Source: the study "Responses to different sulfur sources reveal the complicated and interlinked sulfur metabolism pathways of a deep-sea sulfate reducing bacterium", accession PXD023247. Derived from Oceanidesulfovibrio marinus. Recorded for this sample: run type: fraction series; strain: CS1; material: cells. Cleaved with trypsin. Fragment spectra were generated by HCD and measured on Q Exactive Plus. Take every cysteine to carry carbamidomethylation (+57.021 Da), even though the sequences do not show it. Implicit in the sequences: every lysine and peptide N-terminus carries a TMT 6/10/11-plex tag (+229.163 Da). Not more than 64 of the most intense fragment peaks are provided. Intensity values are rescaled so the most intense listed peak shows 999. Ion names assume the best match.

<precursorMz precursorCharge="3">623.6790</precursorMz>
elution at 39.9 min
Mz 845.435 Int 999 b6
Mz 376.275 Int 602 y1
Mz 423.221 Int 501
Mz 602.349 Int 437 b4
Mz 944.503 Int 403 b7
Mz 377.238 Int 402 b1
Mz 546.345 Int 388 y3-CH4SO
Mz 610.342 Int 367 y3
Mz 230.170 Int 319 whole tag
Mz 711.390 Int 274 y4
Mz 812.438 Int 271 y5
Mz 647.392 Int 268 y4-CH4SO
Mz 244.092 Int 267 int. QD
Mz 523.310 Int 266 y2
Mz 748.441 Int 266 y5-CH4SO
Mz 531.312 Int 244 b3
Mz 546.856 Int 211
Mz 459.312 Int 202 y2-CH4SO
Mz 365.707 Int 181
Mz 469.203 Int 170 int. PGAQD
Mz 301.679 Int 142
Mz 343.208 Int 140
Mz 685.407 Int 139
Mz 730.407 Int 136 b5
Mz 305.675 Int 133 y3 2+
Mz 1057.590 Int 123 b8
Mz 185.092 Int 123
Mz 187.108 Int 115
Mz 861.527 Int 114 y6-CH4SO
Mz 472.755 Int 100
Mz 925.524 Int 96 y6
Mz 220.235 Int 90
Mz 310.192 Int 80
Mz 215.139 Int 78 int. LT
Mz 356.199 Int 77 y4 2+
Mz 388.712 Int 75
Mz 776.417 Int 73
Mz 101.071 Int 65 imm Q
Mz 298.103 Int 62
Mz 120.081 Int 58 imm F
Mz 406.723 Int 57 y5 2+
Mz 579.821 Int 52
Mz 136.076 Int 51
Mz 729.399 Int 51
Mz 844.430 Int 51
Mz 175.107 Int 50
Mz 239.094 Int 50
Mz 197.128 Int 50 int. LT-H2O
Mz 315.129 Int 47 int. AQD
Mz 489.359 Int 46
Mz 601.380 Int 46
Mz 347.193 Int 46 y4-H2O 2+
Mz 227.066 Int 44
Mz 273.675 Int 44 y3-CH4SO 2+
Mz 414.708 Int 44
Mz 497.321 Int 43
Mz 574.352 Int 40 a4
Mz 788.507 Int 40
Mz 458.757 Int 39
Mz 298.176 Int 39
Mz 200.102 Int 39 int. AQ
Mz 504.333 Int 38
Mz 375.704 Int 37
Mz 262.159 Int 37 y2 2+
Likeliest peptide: FPGAQDVLTTSM(+15.99)K
Confidence in the match: secure
Could also be: n/a
Formula: C77[13C]8H139N17[15N]2O25S
Precursor error: +1.7 ppm
Explained intensity: 73%
Cleavages seen: 11 of 12
From protein: Carbamoyl phosphate synthase large chain (carB, A0ABX6NID7)
Residues: 366-378
Observed mass: 1868.015 Da